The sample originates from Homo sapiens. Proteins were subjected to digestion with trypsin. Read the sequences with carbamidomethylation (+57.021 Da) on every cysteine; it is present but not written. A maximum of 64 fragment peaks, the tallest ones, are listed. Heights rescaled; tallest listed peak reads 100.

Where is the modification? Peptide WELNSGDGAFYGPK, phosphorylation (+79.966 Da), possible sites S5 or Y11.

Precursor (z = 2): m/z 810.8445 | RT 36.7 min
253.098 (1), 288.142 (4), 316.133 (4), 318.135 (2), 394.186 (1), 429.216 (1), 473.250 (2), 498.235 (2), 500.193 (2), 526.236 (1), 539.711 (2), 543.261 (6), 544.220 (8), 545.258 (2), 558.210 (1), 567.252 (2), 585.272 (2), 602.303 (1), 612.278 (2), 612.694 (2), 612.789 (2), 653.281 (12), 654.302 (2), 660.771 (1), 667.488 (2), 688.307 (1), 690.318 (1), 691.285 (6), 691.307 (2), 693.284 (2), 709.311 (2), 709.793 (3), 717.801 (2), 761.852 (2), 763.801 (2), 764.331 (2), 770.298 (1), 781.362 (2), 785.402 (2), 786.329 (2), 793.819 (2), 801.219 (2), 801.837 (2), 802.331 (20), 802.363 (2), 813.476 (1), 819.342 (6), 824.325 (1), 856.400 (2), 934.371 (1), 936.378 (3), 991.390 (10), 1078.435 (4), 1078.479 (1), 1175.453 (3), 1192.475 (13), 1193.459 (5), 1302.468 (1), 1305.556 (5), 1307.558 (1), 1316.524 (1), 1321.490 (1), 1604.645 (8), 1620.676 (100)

A modification at Y11 accounts for y_4 at 544.220, y_5 at 691.285 and y_9 at 991.390, whereas one at S5 does not. Site = Y11; peptide = WELNSGDGAFY[Phospho]GPK.

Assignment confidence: 0.99
Labelled peaks: {"316.133": "b_2", "429.216": "b_3", "526.236": "b_4-NH3", "539.711": "y_10^2", "543.261": "b_4", "544.220": "y_4", "612.278": "b_5-H2O", "653.281": "y_12^2", "691.285": "y_5", "717.801": "y_13^2", "761.852": "parent-H3PO4^2", "801.837": "parent-H2O^2", "802.331": "b_7", "819.342": "y_7", "934.371": "y_8", "991.390": "y_9", "1078.435": "y_10", "1175.453": "y_11-NH3", "1192.475": "y_11", "1302.468": "b_11-H2O", "1305.556": "y_12", "1620.676": "parent"}